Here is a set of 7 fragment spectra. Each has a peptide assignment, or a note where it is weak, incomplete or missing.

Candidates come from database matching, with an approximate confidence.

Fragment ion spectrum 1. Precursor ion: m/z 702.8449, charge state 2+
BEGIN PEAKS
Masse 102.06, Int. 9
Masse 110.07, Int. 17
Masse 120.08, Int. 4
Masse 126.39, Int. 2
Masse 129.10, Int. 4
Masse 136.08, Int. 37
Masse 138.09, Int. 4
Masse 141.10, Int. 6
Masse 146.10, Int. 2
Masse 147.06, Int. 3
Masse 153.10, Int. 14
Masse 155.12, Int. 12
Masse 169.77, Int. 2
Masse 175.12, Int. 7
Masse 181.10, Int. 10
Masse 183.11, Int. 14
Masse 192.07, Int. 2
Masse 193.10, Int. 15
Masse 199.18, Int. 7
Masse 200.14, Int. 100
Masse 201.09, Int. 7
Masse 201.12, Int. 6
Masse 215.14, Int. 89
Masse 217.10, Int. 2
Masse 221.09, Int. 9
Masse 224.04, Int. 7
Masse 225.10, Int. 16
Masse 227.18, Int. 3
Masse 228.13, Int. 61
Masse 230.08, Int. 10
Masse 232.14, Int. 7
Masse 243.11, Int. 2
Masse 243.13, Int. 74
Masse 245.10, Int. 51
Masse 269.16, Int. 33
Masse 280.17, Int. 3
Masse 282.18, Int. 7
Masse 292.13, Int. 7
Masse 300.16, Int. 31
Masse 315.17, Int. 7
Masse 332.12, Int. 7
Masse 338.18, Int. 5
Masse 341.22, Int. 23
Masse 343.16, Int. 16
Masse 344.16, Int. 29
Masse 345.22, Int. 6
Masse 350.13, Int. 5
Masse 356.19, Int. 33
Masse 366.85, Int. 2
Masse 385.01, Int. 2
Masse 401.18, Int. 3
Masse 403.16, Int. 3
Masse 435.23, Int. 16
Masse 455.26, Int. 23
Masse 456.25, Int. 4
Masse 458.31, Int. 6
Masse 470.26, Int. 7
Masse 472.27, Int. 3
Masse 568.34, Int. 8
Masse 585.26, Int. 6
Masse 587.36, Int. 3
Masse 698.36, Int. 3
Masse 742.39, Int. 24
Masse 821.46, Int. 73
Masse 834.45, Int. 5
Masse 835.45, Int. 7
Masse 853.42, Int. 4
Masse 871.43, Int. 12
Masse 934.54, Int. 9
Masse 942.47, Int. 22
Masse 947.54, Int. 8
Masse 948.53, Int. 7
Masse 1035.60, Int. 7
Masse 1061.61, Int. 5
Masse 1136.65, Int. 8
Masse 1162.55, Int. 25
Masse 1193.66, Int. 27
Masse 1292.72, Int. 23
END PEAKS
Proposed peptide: LEGYAEC[+71.0371]IVSHL
Confidence: probable, 90%
Organism: Bacillus subtilis
Peak labels:
imm(E)	102.06
imm(H)	110.07
imm(Y)	136.08
a2	215.14
b2	243.13
y2	269.16
GYA internal	292.13
b3	300.16
EGY-H2O internal	332.12
y3-H2O	338.18
EGY internal	350.13
y3	356.19
y4	455.26
y5	568.34
y6	742.39
y7-H2O	853.42
y7	871.43
y8	942.47
y10	1162.55

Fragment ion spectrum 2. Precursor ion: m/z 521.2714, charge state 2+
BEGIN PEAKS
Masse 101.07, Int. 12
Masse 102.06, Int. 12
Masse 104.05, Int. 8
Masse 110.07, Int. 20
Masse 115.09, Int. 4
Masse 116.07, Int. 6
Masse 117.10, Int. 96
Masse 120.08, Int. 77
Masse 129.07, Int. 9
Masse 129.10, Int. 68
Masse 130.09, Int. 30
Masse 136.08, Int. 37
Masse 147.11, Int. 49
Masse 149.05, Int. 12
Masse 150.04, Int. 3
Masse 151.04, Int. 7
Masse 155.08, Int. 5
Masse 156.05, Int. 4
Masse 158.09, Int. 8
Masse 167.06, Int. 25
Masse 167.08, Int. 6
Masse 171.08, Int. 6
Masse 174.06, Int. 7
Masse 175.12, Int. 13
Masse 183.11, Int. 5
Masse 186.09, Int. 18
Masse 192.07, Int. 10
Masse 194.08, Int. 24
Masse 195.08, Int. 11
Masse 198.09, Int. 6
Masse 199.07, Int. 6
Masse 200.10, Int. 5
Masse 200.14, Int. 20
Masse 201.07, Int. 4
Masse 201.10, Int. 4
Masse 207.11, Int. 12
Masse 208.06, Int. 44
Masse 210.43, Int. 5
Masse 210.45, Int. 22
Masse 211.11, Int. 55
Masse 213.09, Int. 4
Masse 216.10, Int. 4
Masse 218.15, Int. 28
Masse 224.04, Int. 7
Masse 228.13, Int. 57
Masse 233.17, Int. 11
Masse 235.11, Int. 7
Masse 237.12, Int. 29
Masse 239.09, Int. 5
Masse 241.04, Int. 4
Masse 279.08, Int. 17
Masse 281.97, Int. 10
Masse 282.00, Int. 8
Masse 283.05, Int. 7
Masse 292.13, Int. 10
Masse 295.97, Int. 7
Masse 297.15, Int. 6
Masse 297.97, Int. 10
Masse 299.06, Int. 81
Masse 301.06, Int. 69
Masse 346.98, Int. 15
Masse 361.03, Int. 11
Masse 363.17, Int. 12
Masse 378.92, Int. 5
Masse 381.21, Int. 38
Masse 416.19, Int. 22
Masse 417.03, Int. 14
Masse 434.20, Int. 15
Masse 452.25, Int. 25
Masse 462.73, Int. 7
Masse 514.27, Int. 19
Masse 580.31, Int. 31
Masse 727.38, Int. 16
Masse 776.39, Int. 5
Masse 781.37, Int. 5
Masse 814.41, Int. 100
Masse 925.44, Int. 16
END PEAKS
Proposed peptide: VQSFGAAYAK
Confidence: confident, 99%
Precursor error: -0.8 ppm | Explained intensity: 46% | Cleavages seen: 7 of 9 | Organism: Bacillus subtilis | Stretches of unproven order: V1-Q2, G5-A6
Peak labels:
imm(Q)	101.07
imm(F)	120.08
y1-H2O	129.10
y1-NH3	130.09
imm(Y)	136.08
y1	147.11
GAA internal	200.10
a2	200.14
b2-NH3	211.11
y2	218.15
b2	228.13
SFG internal	292.13
b3-H2O	297.15
QSF internal	363.17
y3	381.21
y4	452.25
y9-H2O 2+	462.73
y6	580.31
y7	727.38
y8	814.41
y9-NH3	925.44

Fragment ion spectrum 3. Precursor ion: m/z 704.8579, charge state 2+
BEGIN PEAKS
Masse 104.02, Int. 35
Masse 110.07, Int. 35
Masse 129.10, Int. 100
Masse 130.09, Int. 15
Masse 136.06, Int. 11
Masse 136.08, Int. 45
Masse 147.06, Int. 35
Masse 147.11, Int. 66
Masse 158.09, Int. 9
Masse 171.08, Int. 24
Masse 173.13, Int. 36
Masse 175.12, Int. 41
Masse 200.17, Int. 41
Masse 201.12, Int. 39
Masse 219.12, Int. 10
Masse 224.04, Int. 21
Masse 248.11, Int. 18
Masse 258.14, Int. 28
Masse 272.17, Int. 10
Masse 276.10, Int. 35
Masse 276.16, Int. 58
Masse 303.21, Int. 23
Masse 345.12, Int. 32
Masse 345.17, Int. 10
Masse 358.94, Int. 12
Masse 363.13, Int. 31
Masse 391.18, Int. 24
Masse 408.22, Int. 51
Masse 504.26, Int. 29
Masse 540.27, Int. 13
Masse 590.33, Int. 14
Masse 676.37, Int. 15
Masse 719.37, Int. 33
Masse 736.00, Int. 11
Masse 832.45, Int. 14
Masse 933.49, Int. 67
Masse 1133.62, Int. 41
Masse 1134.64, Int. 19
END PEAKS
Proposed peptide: C[+71.0371]TSLTLETADRK
Confidence: probable, 90%
Organism: Bacillus subtilis
Peak labels:
y1-H2O	129.10
y1-NH3	130.09
a1	147.06
y1	147.11
SL-CO internal	173.13
SL internal	201.12
a2	248.11
b2	276.10
y2	303.21
b3-H2O	345.12
b3	363.13
y7-NH3 2+	408.22
y5	590.33
y6	719.37
y7	832.45
y8	933.49
y10	1133.62

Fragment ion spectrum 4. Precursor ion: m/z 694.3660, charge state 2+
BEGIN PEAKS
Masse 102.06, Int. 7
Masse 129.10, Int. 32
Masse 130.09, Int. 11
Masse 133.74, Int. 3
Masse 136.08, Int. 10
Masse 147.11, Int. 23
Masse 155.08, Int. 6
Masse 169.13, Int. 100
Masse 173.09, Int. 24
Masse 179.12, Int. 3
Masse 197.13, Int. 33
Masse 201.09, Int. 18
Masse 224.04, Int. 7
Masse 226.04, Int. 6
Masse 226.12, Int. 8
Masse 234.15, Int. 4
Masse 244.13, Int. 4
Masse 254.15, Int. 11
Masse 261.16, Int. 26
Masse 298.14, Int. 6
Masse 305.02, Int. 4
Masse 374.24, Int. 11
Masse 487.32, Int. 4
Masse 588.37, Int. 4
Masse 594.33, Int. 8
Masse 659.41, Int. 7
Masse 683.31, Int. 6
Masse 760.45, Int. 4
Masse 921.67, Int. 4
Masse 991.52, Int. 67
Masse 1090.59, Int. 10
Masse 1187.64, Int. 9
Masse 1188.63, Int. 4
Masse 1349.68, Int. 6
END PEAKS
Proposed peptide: AEPVGC[+71.0371]TATILNK
Confidence: probable, 90%
Organism: Bacillus subtilis
Peak labels:
imm(E)	102.06
y1-H2O	129.10
y1-NH3	130.09
y1	147.11
PV-CO internal	169.13
a2	173.09
PV internal	197.13
b2	201.09
y2-NH3	244.13
PVG internal	254.15
y2	261.16
b3	298.14
y3	374.24
y4	487.32
y5	588.37
y11 2+	594.33
y6	659.41
y7	760.45
y9	991.52
y10	1090.59
y11	1187.64

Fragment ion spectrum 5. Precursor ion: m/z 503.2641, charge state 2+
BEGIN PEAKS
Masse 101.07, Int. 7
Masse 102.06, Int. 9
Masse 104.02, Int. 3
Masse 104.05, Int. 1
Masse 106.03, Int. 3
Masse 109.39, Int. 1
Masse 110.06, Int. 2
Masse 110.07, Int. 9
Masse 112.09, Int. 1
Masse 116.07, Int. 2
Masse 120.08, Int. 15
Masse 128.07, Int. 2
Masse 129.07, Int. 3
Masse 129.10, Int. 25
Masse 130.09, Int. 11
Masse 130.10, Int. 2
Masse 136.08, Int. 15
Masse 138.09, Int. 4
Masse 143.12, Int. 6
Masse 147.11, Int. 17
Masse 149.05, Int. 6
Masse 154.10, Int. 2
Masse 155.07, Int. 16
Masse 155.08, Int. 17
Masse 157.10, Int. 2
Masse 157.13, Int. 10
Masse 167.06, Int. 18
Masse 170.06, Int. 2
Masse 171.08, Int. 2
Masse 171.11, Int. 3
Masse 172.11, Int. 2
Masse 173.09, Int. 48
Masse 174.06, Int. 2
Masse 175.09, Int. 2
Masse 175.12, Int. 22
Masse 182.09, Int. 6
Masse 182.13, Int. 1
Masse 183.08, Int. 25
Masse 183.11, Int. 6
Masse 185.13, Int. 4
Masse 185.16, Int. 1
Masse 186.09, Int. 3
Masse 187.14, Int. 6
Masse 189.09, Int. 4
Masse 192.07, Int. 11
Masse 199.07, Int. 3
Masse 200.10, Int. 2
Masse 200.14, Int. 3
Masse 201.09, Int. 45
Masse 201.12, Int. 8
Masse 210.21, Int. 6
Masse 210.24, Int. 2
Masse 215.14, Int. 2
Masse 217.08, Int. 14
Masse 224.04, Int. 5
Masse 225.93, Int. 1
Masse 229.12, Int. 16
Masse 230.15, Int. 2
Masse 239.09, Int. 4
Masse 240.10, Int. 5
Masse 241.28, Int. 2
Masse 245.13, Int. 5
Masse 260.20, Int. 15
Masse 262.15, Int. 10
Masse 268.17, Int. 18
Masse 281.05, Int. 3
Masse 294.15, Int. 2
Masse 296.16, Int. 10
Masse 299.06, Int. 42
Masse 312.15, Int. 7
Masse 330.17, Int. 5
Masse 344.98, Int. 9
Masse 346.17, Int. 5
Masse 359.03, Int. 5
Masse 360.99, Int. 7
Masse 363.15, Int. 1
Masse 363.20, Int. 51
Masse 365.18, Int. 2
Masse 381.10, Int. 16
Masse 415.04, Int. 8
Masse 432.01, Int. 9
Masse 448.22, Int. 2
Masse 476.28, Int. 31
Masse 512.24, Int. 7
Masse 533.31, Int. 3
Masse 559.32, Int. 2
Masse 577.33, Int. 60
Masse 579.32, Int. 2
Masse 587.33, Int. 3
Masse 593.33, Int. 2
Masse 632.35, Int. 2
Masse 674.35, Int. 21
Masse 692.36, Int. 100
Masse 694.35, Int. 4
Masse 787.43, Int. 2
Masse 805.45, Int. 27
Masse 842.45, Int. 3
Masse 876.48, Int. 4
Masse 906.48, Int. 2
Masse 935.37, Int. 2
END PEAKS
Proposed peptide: EAIDTITSR
Confidence: confident, 99%
Precursor error: -0.2 ppm | Explained intensity: 58% | Cleavages seen: 8 of 8 | Organism: Bacillus subtilis | Stretches of unproven order: none
Peak labels:
a1	102.06
imm(R-NH3)	112.09
AI-CO internal	157.13
TS-H2O internal	171.08
a2	173.09
y1	175.12
b2-H2O	183.08
AI internal	185.13
TI-CO internal	187.14
TS internal	189.09
DT-H2O internal	199.07
b2	201.09
ID-CO internal	201.12
TI internal	215.14
DT internal	217.08
ID internal	229.12
y2-NH3	245.13
y2	262.15
b3-H2O	296.16
IDT-H2O internal	312.15
IDT internal	330.17
y3-NH3	346.17
y3	363.20
y4	476.28
b5-H2O	512.24
y5-H2O	559.32
y5	577.33
y6-H2O	674.35
y6	692.36
y7-H2O	787.43
y7	805.45
y8	876.48

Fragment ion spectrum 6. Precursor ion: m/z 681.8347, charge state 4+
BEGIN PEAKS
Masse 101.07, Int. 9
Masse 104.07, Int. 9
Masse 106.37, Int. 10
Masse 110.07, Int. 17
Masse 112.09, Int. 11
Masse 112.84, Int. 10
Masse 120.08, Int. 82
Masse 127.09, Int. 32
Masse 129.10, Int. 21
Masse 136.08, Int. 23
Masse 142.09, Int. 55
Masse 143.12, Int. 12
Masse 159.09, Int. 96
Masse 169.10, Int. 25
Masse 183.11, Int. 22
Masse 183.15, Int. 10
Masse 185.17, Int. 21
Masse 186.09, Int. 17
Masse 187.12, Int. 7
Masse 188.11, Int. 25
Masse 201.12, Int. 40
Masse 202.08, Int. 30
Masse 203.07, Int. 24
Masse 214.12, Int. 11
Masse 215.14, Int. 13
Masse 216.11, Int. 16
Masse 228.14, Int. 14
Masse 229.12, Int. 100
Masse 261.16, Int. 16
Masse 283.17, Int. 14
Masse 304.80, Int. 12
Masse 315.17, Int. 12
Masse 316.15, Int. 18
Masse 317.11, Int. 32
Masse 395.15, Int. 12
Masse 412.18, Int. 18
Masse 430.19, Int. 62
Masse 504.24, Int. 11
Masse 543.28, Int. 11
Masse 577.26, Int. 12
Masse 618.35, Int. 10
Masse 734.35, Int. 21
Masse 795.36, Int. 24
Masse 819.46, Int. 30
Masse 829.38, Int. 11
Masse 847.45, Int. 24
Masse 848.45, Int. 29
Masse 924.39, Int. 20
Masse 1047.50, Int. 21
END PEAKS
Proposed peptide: RFPEGFLWGGAVAANQVEGAYNEGGK
Confidence: possible, 60%
Peak labels:
imm(Q)	101.07
imm(R-NH3)	112.09
imm(F)	120.08
y1-H2O	129.10
imm(Y)	136.08
imm(W)	159.09
GGA internal	186.09
GAV internal	228.14
y3	261.16
y5	504.24
b6	734.35
y8	795.36
b7	847.45
y9	924.39

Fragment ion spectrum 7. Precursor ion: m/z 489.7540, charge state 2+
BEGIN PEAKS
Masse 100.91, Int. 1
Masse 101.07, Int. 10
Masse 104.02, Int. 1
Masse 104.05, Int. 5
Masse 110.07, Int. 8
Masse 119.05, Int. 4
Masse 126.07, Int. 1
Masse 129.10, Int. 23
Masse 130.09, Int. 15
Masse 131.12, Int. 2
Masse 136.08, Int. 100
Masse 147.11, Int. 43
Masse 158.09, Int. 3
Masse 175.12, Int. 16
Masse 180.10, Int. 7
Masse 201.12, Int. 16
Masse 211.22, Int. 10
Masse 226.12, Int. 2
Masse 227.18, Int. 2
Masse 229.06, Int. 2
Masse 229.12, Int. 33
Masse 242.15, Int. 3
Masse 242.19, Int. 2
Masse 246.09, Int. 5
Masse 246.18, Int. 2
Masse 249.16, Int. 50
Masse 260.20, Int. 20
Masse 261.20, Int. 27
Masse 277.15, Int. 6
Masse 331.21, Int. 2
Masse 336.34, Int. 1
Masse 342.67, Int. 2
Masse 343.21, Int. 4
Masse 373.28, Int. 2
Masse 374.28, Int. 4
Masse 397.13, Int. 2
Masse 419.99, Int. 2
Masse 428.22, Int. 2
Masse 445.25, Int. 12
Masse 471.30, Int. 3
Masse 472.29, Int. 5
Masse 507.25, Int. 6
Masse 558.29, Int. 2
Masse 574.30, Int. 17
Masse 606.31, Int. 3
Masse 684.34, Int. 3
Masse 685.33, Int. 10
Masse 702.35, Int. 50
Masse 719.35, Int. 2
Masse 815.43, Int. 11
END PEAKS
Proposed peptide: YLQENGVR
Confidence: confident, 99%
Precursor error: +0.4 ppm | Explained intensity: 53% | Cleavages seen: 6 of 7 | Organism: Bacillus subtilis | Stretches of unproven order: G6-V7
Peak labels:
imm(Q)	101.07
imm(Y)	136.08
y1-NH3	158.09
y1	175.12
LQ internal	242.15
a2	249.16
b2	277.15
y3	331.21
y6-H2O 2+	342.67
y4-NH3	428.22
y4	445.25
y5	574.30
y6-H2O	684.34
y6-NH3	685.33
y6	702.35
y7	815.43

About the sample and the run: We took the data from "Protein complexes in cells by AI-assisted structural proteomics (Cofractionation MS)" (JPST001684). Sampled organism(s): Bacillus subtilis subsp. subtilis str. 168. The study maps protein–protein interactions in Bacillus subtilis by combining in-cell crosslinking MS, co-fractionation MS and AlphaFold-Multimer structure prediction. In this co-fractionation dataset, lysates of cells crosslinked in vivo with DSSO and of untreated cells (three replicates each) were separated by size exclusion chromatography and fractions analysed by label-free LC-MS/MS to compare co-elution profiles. Digestion was done with trypsin. Instrument: Q Exactive.